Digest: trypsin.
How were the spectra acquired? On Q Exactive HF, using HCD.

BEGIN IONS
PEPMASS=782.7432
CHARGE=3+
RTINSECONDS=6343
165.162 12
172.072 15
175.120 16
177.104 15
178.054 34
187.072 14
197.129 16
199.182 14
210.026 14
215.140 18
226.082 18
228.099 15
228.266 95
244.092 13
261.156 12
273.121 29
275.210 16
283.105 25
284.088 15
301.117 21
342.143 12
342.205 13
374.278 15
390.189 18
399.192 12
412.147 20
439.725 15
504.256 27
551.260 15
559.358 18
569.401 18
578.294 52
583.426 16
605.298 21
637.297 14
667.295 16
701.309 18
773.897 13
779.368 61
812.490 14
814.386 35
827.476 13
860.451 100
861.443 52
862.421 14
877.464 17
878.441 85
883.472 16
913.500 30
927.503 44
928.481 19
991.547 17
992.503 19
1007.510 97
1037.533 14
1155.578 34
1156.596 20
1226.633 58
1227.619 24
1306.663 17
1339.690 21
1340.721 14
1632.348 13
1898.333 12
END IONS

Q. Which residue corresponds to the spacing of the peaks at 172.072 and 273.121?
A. With a residue mass of 101.048, threonine (T) matches the gap of 101.049.

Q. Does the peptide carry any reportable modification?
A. Yes, modified as follows: carbamidomethylation on the N-terminus.

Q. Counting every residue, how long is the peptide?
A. The peptide has 21 residues.

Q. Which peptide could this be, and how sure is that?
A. (cam)-NTSFHGILLDALFGEDNAVKK (probable)

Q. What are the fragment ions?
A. 275.210 = y2, 374.278 = y3, 559.358 = y5, 860.451 = y8, 1007.510 = y9, 504.256 = y9(2+), 1306.663 = y12, 172.072 = b1, 273.121 = b2, 701.309 = b6, 814.386 = b7, 1155.578 = b10, 578.294 = b10(2+), 1226.633 = b11, 1339.690 = b12, 342.143 = b3-18, 605.298 = b11-17(2+), 301.117 = internal-DNA, 342.205 = internal-LLD

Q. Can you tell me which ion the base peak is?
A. At m/z 860.451 the ion is y8, which denotes the last 8 residues (GEDNAVKK), charge 1+.